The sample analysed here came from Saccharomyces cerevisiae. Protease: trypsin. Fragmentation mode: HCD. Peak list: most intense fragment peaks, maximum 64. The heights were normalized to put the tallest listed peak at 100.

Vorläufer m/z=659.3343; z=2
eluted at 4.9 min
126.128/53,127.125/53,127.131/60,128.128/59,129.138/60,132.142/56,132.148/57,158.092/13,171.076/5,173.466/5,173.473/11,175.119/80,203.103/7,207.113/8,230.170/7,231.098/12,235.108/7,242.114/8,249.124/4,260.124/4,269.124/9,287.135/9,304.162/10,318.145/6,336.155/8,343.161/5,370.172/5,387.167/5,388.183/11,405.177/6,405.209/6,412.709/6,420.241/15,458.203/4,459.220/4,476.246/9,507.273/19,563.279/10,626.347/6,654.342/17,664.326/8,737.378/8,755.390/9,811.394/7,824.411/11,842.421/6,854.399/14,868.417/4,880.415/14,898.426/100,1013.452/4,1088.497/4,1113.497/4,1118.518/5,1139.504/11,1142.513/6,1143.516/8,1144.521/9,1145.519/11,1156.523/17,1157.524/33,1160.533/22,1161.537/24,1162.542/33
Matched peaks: 175.119 (y1), 304.162 (y2), 405.209 (y3), 476.246 (y4), 563.279 (y5), 664.326 (y6), 811.394 (y7), 898.426 (y8), 420.241 (b1), 507.273 (b2), 654.342 (b3), 755.390 (b4), 842.421 (b5), 158.092 (y1-17), 287.135 (y2-17), 388.183 (y3-17), 459.220 (y4-17), 880.415 (y8-18), 737.378 (b4-18), 824.411 (b5-18), 626.347 (a3), 242.114 (int. TSA-18), 260.124 (int. TSA), 318.145 (int. SFT-18), 336.155 (int. SFT)
ID: (+304.21)-DSFTSATER
How sure: almost certain, 99%
Mods: an iTRAQ 8-plex tag on the N-terminus; Elemental formula: C48[13C]7H88N15[15N]O21; Theoretical neutral mass: 1316.6515 Da; Share of listed intensity explained: 36%; Backbone bonds with an ion: 8 of 8; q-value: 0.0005; Taxon: Saccharomyces cerevisiae; Stretches of unproven order: none